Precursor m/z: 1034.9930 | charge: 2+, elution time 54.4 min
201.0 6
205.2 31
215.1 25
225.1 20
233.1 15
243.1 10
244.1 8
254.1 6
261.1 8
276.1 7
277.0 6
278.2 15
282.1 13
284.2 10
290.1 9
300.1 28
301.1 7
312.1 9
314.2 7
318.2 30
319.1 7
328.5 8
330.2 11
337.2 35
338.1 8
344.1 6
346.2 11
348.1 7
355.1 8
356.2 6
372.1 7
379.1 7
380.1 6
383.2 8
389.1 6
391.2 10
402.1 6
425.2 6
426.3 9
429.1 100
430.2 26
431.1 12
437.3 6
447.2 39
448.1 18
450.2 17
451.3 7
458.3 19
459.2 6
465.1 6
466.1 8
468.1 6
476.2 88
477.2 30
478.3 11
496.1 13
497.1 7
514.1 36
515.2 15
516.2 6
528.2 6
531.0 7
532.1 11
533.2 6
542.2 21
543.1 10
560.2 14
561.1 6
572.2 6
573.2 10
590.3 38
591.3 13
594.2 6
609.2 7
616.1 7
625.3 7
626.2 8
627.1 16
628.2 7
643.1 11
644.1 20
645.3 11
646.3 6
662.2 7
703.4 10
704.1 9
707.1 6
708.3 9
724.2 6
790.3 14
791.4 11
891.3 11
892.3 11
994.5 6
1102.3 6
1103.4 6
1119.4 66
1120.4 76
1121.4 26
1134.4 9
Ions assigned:
b4-H2O 429.1
y4 476.2
y10 1119.4
b4 447.2
y5 590.3
y4 M+1 477.2
b3 300.1
b4-H2O M+1 430.2
a2 215.1
b5-H2O 542.2
b2-H2O 225.1
y2 278.2
b5 560.2
y7 790.3
y5 M+1 591.3
b3-H2O 282.1
y8 891.3
b2 243.1
y6 703.4
b5-H2O M+1 543.1
y5-NH3 573.2
y2-NH3 261.1
y3 379.1
y5-H2O 572.2
b5 M+1 561.1
Proposed sequence: EIGM[+15.9949]IFQDPMTSLNPTMK [near certain, 99%]
Modified residues: oxidation on M4; Molecular formula: C89H145N21O29S3; Intensity explained: 43%; Taxon: Bacillus subtilis; Stretches of unproven order: E1-I2, F6-D8, P9-M10, M17-K18

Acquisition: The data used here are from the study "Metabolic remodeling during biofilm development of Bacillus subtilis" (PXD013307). Species of origin: Bacillus subtilis subsp. subtilis NCIB 3610 = ATCC 6051 = DSM 10. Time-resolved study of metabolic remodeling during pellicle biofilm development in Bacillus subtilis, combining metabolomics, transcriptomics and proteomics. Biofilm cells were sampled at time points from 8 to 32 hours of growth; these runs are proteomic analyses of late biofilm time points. Experimental condition: strain: NCIB 3610; material: pellicle biofilm cells; time: 32 h. Proteins were cut into peptides with trypsin. Acquired with HCD fragmentation. The fragment scans are low resolution (about ±0.5 m/z).